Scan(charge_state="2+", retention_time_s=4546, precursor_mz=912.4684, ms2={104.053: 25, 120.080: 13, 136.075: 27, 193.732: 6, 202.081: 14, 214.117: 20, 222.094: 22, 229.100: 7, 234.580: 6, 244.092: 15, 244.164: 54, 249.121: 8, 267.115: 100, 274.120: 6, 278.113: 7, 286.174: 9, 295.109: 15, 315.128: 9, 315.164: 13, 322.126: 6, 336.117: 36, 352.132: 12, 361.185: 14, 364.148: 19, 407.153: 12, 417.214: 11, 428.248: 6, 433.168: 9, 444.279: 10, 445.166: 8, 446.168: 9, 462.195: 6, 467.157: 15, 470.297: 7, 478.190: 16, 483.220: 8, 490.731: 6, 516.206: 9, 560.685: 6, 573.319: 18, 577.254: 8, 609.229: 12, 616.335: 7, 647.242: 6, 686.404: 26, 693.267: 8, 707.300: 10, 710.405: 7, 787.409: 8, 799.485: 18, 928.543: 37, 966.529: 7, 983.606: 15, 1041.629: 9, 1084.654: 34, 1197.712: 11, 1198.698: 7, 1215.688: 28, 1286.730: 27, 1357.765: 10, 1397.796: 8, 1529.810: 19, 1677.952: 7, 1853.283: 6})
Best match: MYGDAAMTALILESLPK (prob. 0.99)
Modified residues: none
Elemental formula: C81H134N18O25S2
Calculated mass: 1822.9209 Da
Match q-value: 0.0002
From protein: Flotillin-2a-like (LOC116288931, A0A6P8H8U5)
Observed mass: 1822.922 Da
Ion assignments: 104.053 -> imm. M; 136.075 -> imm. Y; 244.092 -> int GDA; 244.164 -> y2; 267.115 -> a2; 274.120 -> int AAM; 286.174 -> int TAL; 295.109 -> b2; 315.128 -> int GDAA; 336.117 -> int YGD; 352.132 -> b3; 407.153 -> int YGDA; 417.214 -> int MTAL; 444.279 -> y4; 467.157 -> b4; 573.319 -> y5; 609.229 -> b6; 686.404 -> y6; 799.485 -> y7; 983.606 -> y9; 1084.654 -> y10; 1215.688 -> y11; 1286.730 -> y12; 1357.765 -> y13; 1529.810 -> y15

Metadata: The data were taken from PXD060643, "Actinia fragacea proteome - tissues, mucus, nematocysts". Sample organism: Actinia fragacea. Recorded for this sample: extract: SDT buffer protein extract, trypsin digest. Digested with trypsin. Acquired on Q Exactive HF.